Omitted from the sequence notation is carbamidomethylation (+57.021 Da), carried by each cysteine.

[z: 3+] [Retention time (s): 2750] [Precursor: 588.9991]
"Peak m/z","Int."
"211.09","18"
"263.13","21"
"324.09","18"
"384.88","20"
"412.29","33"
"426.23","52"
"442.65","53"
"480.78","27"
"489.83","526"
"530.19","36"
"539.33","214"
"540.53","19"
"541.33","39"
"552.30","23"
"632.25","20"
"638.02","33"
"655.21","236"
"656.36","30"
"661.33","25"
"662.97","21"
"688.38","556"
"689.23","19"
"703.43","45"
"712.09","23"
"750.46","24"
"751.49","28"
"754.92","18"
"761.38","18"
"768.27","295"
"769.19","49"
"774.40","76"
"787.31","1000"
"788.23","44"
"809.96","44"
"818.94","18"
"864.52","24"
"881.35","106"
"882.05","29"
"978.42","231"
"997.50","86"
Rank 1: no reliable match

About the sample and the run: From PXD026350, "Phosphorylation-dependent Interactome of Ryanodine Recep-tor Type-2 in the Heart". Species sampled: Mus musculus. Sample details: material: heart ventricle lysate. Protease for the digest: trypsin. Fragmentation by CID; spectra measured on LTQ Orbitrap Discovery. Fragment m/z values are accurate only to about 0.5.